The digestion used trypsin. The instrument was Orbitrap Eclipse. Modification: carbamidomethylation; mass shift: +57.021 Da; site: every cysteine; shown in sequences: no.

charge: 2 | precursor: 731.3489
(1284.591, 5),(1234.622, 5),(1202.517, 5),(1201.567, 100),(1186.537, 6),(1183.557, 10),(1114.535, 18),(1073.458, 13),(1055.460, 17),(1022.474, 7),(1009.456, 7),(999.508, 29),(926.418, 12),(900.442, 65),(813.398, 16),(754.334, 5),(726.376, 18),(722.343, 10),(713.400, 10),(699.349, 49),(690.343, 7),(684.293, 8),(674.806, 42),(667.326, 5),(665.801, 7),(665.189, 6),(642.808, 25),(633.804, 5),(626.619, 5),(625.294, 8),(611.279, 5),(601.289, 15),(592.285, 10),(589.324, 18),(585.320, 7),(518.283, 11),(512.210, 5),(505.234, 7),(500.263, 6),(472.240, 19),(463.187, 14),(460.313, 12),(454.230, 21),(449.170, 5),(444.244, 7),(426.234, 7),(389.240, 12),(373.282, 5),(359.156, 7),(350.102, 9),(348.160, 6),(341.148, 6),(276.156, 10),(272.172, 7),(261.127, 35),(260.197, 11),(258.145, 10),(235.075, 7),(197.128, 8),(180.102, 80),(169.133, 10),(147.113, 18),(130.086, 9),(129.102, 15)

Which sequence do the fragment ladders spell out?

For the precursor at m/z 731.3489 in charge state 2+, the neutral mass is 1460.683 Da.

y series | from C-terminus | start H2O + H+ (19.018):
y1 147.113: +128.095 = K
y2 276.156: +129.043 = E
y3 389.240: +113.084 = L/I
y4 518.283: +129.043 = E
y5 589.324: +71.041 = A
y6 726.376: +137.052 = H
y8 900.442: +174.066 = tentatively S + S
y9 999.508: +99.066 = V
y10 1114.535: +115.027 = D
y11 1201.567: +87.032 = S
Whole peptide (MH+) minus the last y ion: 260.12 = maybe L/I + M(+15.99), or P + Y; order not shown

b ions, from the N-terminus, starting at a proton (1.007):
b2 261.127: +260.120 = maybe L/I + M(+15.99), or P + Y; order not shown
b3 348.160: +87.033 = S
b4 463.187: +115.027 = D
b? 1073.458: +610.271 = a gap, not read here
b? 1186.537: +113.079 = L/I
From the last b ion up to MH+ less water: 257.14 = maybe E + K, or R + T; order not shown

Result: (260.120 Da)SDV(174.066 Da)HAELEK, incomplete where a mass is shown. L stands for leucine or isoleucine, which have the same mass.

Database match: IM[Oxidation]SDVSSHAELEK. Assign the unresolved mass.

260.120: IM[Oxidation], 260.119 by calculation
174.066: SS, 174.064 by calculation
Whole peptide: calculated 1460.682 Da, measured 1460.683.

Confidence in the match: high
Labelled peaks: {"1201.567": "y(11)", "900.442": "y(8)", "699.349": "precursor-CH4SO(2+)", "674.806": "y(12)(2+)", "261.127": "b(2)", "999.508": "y(9)", "642.808": "y(12)-CH4SO(2+)", "589.324": "y(5)", "1114.535": "y(10)", "726.376": "y(6)", "147.113": "y(1)", "129.102": "y(1)-H2O", "601.289": "y(11)(2+)", "463.187": "b(4)", "1073.458": "b(10)", "389.240": "y(3)", "518.283": "y(4)", "722.343": "precursor-H2O(2+)", "276.156": "y(2)", "258.145": "y(2)-H2O", "592.285": "y(11)-H2O(2+)", "1183.557": "y(11)-H2O", "130.086": "y(1)-NH3", "350.102": "M[Oxidation]SD internal", "197.128": "b(2)-CH4SO", "1009.456": "b(10)-CH4SO", "665.801": "y(12)-H2O(2+)", "235.075": "M[Oxidation]S internal", "348.160": "b(3)", "1186.537": "b(11)", "500.263": "y(9)(2+)", "449.170": "M[Oxidation]SDV internal"}